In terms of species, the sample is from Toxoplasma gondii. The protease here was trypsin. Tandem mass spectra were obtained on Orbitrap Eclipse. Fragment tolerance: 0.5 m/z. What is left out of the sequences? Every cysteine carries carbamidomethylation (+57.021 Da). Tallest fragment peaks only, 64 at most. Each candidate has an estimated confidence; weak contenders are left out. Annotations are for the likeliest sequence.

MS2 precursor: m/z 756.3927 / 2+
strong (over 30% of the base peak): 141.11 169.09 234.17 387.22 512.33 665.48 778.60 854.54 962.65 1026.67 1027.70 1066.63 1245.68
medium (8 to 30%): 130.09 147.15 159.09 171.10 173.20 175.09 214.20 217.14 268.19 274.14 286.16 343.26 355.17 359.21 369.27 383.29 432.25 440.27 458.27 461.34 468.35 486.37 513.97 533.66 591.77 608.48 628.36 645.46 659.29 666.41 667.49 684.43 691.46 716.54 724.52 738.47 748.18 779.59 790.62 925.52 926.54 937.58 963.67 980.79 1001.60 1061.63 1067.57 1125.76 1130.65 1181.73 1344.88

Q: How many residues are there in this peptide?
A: 14 residues long.

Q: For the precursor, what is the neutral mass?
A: 1510.771 Da, the result of (m/z minus 1.00728) times 2.

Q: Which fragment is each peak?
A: 147.15 (y1), 234.17 (y2), 461.34 (y4), 608.48 (y5), 665.48 (y6), 778.60 (y7), 925.52 (y8), 1026.67 (y9), 513.97 (y9 2+), 1125.76 (y10), 171.10 (b2), 286.16 (b3), 387.22 (b4), 486.37 (b5), 130.09 (y1-NH3), 217.14 (y2-NH3), 268.19 (b3-H2O), 369.27 (b4-H2O), 468.35 (b5-H2O), 359.21 (a4), 458.27 (a5), 666.41 (y6 13C), 779.59 (y7 13C), 926.54 (y8 13C), 1027.70 (y9 13C)

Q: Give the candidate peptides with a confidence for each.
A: LGDTVTM(+15.99)LGFNISK (99%)

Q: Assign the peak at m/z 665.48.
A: The signal at m/z 665.48 corresponds to y6, namely the last 6 residues (GFNISK), charge 1+.

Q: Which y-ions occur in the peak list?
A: y1, y2, y4, y5, y6, y7, y8, y9 and y10.

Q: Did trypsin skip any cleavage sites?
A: No missed sites.